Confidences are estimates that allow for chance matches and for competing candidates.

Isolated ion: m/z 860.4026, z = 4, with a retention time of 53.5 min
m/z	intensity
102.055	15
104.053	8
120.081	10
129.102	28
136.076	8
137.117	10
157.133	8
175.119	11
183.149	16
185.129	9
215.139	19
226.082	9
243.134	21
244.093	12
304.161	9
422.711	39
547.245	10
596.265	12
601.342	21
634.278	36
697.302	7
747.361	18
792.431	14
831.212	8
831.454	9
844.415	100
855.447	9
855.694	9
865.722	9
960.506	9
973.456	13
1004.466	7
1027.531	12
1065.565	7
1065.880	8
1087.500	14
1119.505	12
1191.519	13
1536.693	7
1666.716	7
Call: LAEQAERYDDMAAAMKNVTELNEPLSNEER selected as M+1
Certainty: probable, 90%
Calculated mass: 3436.5875 Da
Cleavages seen: 14 of 29
Source protein: 14-3-3 protein gamma (YWHAG, P61981)
Protein's organism: Homo sapiens
Residues whose order the peaks leave open: L1-A2, E3-D10, M11-A12, A13-M15, K16-V18, T19-E20, N27-E28
Peak labels: immonium E 102.055, immonium M 104.053, immonium Y 136.076, a2 157.133, y1 175.119, b2 185.129, int EL-CO 215.139, int NE-H2O 226.082, int EL 243.134, int NE 244.093, y2 304.161, y7^2 422.711, y4 547.245, b10^2 596.265, y5 634.278, b12^2 697.302, y6 747.361, y7 844.415, y8 973.456, b18^2 1004.466, y9 1087.500, b20^2 1119.505, b10 1191.519, b15 1666.716

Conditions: The biological source of the sample is Homo sapiens. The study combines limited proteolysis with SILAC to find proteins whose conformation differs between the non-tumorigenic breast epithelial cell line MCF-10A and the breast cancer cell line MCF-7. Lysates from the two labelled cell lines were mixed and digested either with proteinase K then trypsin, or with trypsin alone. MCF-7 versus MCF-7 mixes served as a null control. Conditions of this sample: material: cell lysate; method: SILAC, Q Exactive; silac pair: MCF-10A vs MCF-7. Proteolytic enzyme: trypsin. The fragments were produced by HCD.